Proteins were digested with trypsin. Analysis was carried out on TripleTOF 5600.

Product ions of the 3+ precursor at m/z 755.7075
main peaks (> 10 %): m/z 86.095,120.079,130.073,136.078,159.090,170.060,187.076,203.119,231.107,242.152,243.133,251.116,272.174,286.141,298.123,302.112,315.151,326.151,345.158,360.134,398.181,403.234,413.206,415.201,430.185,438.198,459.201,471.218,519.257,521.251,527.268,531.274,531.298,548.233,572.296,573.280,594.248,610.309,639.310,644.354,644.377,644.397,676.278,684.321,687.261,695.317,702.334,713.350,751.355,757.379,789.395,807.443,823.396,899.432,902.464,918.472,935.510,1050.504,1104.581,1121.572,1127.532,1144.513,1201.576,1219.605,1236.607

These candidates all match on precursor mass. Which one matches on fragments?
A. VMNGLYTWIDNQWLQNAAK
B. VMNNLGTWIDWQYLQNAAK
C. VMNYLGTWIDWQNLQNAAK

Answer B: VMNNLGTWIDWQYLQNAAK. The b and y ion matches total 4 for A, 10 for B and 4 for C.

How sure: very high, 99%
Peak assignments:
- 403.234: y4
- 531.298: y5
- 644.377: y6
- 807.443: y7
- 935.510: y8
- 1121.572: y9
- 1236.607: y10
- 345.158: b3
- 459.201: b4
- 572.296: b5
- 918.472: y8-NH3
- 1219.605: y10-NH3
- 899.432: b8-NH3
- 1127.532: b10-NH3
- 203.119: a2
- 360.134: int(MNN)
- 415.201: int(WID)
- 519.257: int(YLQN)
- 86.095: L/I immonium
- 136.078: Y immonium
- 159.090: W immonium